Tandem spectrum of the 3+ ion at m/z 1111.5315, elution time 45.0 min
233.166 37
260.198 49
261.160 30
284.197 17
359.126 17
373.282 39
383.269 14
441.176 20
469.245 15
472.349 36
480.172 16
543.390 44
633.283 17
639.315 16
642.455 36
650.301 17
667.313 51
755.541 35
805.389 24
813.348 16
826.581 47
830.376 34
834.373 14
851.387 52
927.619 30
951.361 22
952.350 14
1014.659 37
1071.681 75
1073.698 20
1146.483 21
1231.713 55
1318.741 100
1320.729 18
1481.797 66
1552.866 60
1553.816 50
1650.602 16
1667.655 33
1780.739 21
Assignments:
260.20,y2 +LK
373.28,y3 +I
472.35,y4 +V
543.39,y5 +A
642.46,y6 +V
755.54,y7 +L
826.58,y8 +A
927.62,y9 +T
1014.66,y10 +S
1071.68,y11 +G
1231.71,y12 +C[Carbamidomethyl]
1318.74,y13 +S
1481.80,y14 +Y
1552.87,y15 +A
261.16,b2 +LF
667.31,b5 +ENY
830.38,b6 +Y
1146.48,b9 +SND
1667.66,b13
1780.74,b14 +I
813.35,b6-NH3
1650.60,b13-NH3
233.17,a2
639.32,a5
284.20,internal-ALV
383.27,internal-LVAV
441.18,internal-NYY
480.17,internal-YSND
Best hit: LFENYYSNDYEDNIAYSC[Carbamidomethyl]GSTALVAVILK (confidence 0.99)
Modifications: carbamidomethylation on C18 | Elemental formula: C150H222N34O50S | Calculated mass: 3331.5595 Da | Mass error: +4.0 ppm | Intensity explained: 79% | Cleavages seen: 19 of 28 | Precursor neutral mass: 3331.573 Da | Stretches of unproven order: L1-F2, E3-Y5, S7-D9, Y10-N13, L28-K29

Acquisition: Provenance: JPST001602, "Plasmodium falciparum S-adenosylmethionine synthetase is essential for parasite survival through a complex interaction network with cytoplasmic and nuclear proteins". Recorded for this sample: organism: Plasmodium falciparum; strain: NF54; extract: streptavidin pull-down of biotinylated proteins; method: nanoLC-MS/MS Orbitrap Exploris 480 DDA positive mode. The digest was prepared with trypsin. Fragmentation by HCD.